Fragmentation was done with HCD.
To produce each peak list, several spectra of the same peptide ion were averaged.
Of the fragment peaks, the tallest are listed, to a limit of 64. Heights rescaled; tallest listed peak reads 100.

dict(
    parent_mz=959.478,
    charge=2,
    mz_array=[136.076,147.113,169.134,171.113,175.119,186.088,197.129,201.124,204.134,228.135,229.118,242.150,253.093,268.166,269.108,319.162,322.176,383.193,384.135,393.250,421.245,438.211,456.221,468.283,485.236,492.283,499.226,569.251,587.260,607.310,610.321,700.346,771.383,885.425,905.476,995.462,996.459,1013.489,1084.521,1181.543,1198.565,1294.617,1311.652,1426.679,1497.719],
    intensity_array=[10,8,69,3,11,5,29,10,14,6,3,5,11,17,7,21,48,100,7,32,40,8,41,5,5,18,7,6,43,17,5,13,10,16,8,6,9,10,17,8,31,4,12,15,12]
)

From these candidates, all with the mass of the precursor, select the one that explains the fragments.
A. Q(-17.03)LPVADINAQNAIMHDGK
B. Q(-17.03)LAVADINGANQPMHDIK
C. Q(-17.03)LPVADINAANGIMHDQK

Q(-17.03)LPVADINAQNAIMHDGK, option A. For the b and y ions, the match counts are 19 for A, 1 for B and 13 for C.

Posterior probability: 0.99
Fragment annotation: y1 at 147.113, internal VA at 171.113, internal NA at 186.088, a2 at 197.129, internal DI-CO at 201.124, y2 at 204.134, internal IN at 228.135, internal DI at 229.118, internal HD at 253.093, internal PVA at 268.166, internal MH at 269.108, y3 at 319.162, b3 at 322.176, internal PVAD at 383.193, internal MHD at 384.135, a4 at 393.250, b4 at 421.245, y4-H2O at 438.211, y4 at 456.221, b5 at 492.283, y5-H2O at 569.251, y5 at 587.260, b6 at 607.310, internal PVADIN at 610.321, y6 at 700.346, y7 at 771.383, y8 at 885.425, b9 at 905.476, y9-NH3 at 996.459, y9 at 1013.489, y10 at 1084.521, y11-NH3 at 1181.543, y11 at 1198.565, y12-NH3 at 1294.617, y12 at 1311.652, y13 at 1426.679, y14 at 1497.719